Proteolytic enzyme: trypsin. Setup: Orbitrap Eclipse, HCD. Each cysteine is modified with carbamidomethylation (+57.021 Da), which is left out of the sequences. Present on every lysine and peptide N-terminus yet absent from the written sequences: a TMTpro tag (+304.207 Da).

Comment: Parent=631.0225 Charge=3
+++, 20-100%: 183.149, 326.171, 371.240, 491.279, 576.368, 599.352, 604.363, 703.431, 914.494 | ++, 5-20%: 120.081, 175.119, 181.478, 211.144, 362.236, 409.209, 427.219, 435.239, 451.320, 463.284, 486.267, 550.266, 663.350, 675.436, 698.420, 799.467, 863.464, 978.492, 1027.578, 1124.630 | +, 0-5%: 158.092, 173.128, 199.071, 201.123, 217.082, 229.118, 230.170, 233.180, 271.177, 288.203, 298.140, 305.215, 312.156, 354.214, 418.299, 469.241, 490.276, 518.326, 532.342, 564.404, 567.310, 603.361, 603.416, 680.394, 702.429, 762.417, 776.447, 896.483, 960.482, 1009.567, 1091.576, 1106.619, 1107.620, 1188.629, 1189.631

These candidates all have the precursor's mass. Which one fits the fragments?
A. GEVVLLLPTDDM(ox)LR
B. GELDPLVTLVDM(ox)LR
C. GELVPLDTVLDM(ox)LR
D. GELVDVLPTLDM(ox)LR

C (GELVPLDTVLDM(ox)LR). The counts of b and y ions that match are 6 for A, 9 for B, 14 for C and 10 for D.

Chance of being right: 99%
Peak annotations:
* 604.363 = b3
* 491.279 = b2
* 703.431 = b4
* 183.149 = int(PL-CO)
* 914.494 = y8-CH4SO
* 599.352 = y5-CH4SO
* 576.368 = a3
* 371.240 = y3-CH4SO
* 326.171 = int(PLD)
* 799.467 = y7-CH4SO
* 1124.630 = y10-CH4SO
* 663.350 = y5
* 675.436 = a4
* 463.284 = a2
* 175.119 = y1
* 1027.578 = y9-CH4SO
* 698.420 = y6-CH4SO
* 486.267 = y4-CH4SO
* 211.144 = int(PL)
* 978.492 = y8
* 863.464 = y7
* 362.236 = b1
* 550.266 = y4
* 427.219 = int(PLDT)
* 435.239 = y3
* 762.417 = y6
* 305.215 = whole tag
* 1091.576 = y9
* 288.203 = y2
* 217.082 = int(DT)
* 173.128 = int(TV-CO)
* 1189.631 = y10 iso1
* 1188.629 = y10
* 229.118 = int(LD)
* 201.123 = int(TV)
* 158.092 = y1-NH3
* 271.177 = y2-NH3
* 960.482 = y8-H2O
* 199.071 = int(DT-H2O)